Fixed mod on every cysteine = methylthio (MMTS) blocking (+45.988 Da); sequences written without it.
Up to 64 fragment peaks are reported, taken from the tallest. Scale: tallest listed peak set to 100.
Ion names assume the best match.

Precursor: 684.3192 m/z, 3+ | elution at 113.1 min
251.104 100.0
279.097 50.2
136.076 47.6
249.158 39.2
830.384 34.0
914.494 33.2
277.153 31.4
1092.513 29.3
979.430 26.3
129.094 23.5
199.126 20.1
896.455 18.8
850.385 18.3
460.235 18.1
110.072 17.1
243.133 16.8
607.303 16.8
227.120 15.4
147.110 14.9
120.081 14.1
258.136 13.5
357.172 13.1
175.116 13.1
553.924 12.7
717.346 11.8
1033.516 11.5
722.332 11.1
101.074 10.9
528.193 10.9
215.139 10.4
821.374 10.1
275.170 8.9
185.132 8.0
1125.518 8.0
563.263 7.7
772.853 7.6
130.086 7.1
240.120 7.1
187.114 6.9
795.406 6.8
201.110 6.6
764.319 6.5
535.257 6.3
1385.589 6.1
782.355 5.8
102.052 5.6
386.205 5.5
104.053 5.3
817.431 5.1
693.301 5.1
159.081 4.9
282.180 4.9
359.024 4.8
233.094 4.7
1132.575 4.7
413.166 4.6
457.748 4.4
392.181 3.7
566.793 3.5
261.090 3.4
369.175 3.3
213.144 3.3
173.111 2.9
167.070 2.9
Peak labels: imm. M at 104.053 | imm. H at 110.072 | imm. F at 120.081 | y1-NH3 at 130.086 | imm. Y at 136.076 | a2 at 251.104 | b2-H2O at 261.090 | y2 at 275.170 | b2 at 279.097 | y3-H2O at 386.205 | b3 at 392.181 | int(PEGE) at 413.166 | int(PEGED) at 528.193 | y4 at 535.257 | y14+++ at 553.924 | y9++ at 566.793 | b12-H2O++ at 693.301 | y12++ at 717.346 | y13-H2O++ at 772.853 | y6 at 795.406 | y14-H2O++ at 821.374 | y14++ at 830.384 | y7 at 896.455 | y8 at 1033.516 | y9 at 1132.575 | b12-H2O at 1385.589
Proposed sequence: DYLPEGEDVHTFLMEQK 99%
PTMs: none; Formula: C91H135N21O31S; Theoretical neutral mass: 2049.9354 Da; Intensity explained: 47%; Backbone bonds with an ion: 9 of 16; From protein: Eukaryotic translation initiation factor 4 gamma 3 (EIF4G3, A0A8V0ZAW7); Position in protein: 1551-1567; Organism: Gallus gallus; Order not fixed by the main ion series: D1-Y2, P4-E5, G6-D8, F12-L13, M14-E15, Q16-K17
Probable co-eluting peptide: YLLEQDFPGMR, 2+, precursor 684.83. Ions: b2 at 277.153 | y4 at 460.235 | y5 at 607.303 | y6 at 722.332 | y7 at 850.385 | y8 at 979.430 | y9 at 1092.513

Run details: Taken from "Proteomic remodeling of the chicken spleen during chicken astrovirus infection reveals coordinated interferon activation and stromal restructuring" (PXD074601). The sample derives from Gallus gallus. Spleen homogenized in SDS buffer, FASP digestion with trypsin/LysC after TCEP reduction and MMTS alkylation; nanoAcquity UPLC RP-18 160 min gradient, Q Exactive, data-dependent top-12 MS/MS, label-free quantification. Recorded for this sample: strain: specific-pathogen-free White Leghorn; material: spleen; time: 4 days post-infection. The sample was digested using trypsin. Acquired on Q Exactive.